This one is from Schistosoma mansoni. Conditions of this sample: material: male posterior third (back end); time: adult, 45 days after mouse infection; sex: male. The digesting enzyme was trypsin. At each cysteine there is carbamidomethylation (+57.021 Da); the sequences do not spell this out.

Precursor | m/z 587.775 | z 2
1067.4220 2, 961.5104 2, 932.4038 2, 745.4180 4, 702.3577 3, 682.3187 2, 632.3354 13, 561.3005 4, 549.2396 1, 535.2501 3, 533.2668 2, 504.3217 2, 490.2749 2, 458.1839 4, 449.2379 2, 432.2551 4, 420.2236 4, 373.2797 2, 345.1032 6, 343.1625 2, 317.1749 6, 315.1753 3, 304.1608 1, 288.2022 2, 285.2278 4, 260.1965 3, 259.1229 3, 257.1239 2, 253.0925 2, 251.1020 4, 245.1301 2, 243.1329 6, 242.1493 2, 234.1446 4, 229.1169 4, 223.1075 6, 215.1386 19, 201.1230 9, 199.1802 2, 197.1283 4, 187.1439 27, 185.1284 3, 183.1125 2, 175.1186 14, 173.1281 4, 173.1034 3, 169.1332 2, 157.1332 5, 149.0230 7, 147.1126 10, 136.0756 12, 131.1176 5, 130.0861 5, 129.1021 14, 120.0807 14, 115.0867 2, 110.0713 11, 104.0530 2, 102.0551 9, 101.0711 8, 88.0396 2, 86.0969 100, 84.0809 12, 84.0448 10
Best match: LESYFDWSK
Conf.: near certain, 99%
Also possible: none
Formula: C56H75N11O17
Explained intensity: 55%
Taxon: Schistosoma mansoni
Residues the ladder does not order: L1-E2, S3-Y4
Ions assigned: 84.04 immonium E-H2O, 84.08 immonium K-NH3, 86.10 immonium L/I, 88.04 immonium D, 102.06 immonium E, 120.08 immonium F, 129.10 y1-H2O, 130.09 y1-NH3, 136.08 immonium Y, 147.11 y1, 215.14 a2, 223.11 internal SY-CO, 234.14 y2, 243.13 b2, 251.10 internal SY, 259.12 y4-H2O(2+), 420.22 y3, 535.25 y4, 682.32 y5